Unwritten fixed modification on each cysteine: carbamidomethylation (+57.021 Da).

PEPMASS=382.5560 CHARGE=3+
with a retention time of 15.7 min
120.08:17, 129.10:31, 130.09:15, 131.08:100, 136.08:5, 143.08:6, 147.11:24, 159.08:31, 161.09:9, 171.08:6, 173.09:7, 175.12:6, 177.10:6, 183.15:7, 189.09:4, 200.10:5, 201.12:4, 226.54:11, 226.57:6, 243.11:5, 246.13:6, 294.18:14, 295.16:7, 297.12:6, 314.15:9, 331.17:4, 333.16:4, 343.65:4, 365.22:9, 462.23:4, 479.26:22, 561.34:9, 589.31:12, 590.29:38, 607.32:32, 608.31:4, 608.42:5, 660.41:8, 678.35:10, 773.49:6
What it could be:
1. STSPLVTQGKK (0.99)
Share of listed intensity explained: 21%
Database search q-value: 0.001
Protein match: Amino acid/amide ABC transporter substrate-binding protein, HAAT family (Ferpe_1497, H9UDH3)
Protein's organism: Fervidobacterium pennivorans
Measured neutral mass: 1144.646 Da
Cleavage: one end was not made by the enzyme
Order taken from the database: S1-T2, S3-P4, T7-K10
Fragment matches:
| m/z | ion |
|---|---|
| 129.10 | y1-18 |
| 130.09 | y1-17 |
| 147.11 | y1 |
| 161.09 | a2 |
| 171.08 | b2-18 |
| 189.09 | b2 |
| 561.34 | y5 |
| 660.41 | y6 |
| 773.49 | y7 |

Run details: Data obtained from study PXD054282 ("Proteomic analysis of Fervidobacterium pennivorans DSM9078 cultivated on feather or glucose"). The sample was taken from Fervidobacterium pennivorans DSM 9078. Conditions of this sample: strain: DSM 9078; genome: CP003260. The proteins were cleaved with trypsin. Analysis was carried out on Orbitrap Exploris 480.